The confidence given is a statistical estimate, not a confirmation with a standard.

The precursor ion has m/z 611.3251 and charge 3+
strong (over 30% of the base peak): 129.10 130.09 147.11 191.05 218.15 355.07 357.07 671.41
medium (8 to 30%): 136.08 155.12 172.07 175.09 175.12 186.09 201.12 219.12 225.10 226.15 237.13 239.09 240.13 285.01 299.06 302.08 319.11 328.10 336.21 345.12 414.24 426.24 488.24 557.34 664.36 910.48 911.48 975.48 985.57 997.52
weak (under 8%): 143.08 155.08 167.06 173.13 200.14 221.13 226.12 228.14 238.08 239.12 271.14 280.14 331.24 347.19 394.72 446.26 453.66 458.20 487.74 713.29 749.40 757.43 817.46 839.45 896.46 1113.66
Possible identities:
  (+43.01)-M(+15.99)QASIEKGGSLPKVEAK (confident)
Mods: carbamylation on the N-terminus and oxidation on M1; Chemical formula: C77H134N22O27S; Calculated mass: 1830.9509 Da; Matched intensity: 41%; Cleavages seen: 9 of 16; Protein match: Nucleophosmin (NPM1, P06748); Location: 251-267; Order not shown by the fragments: A3-E6, G8-L11, P12-K13
Assigned peaks:
129.10,y1-H2O
130.09,y1-NH3
147.11,y1
191.05,b1
200.14,y2-H2O
201.12,y2-NH3
218.15,y2
302.08,b2-NH3
319.11,b2
336.21,y6^2
347.19,y3
446.26,y4
557.34,y11^2
671.41,y6
757.43,y15^2
985.57,y10
1113.66,y11

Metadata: The sample was sourced from Homo sapiens. Sample details: material: lung tissue; clinical group: lung squamous cell carcinoma tumor; method: label-free LC-MS/MS, Q Exactive, basic reversed-phase fractionation; fraction: bRPLC fraction 03. Protease used: trypsin. Fragmentation was done with HCD.